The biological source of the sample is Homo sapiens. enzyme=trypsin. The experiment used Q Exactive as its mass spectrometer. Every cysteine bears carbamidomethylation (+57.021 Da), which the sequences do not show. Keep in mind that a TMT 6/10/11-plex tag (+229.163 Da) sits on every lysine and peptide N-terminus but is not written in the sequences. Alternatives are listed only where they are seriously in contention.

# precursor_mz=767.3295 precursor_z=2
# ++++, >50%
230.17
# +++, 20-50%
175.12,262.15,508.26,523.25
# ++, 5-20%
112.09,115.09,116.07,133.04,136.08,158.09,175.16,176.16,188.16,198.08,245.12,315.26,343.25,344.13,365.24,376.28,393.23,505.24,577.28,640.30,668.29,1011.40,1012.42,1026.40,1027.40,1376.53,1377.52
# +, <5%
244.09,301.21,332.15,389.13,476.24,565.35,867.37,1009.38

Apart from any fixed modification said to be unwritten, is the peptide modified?
No, none.

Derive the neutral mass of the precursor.
Computed: 1532.644 Da. Method: (m/z − 1.00728) × 2.

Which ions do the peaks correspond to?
{"y1": 175.12, "y2": 262.15, "y5": 523.25, "y9": 1026.40, "b1": 393.23, "b2": 508.26, "b3": 668.29, "b6": 1011.40, "y1-17": 158.09, "y2-17": 245.12, "y3-17": 332.15, "y5-18": 505.24, "y9-17": 1009.38, "a1": 365.24, "a3": 640.30, "int PMD": 344.13, "int CPM": 389.13, "immonium R-17": 112.09, "immonium C(cam)": 133.04, "immonium Y": 136.08, "intact tag": 230.17}

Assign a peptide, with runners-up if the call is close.
YDCPMDSSSSR
Conf.: high

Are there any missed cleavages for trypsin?
It has none.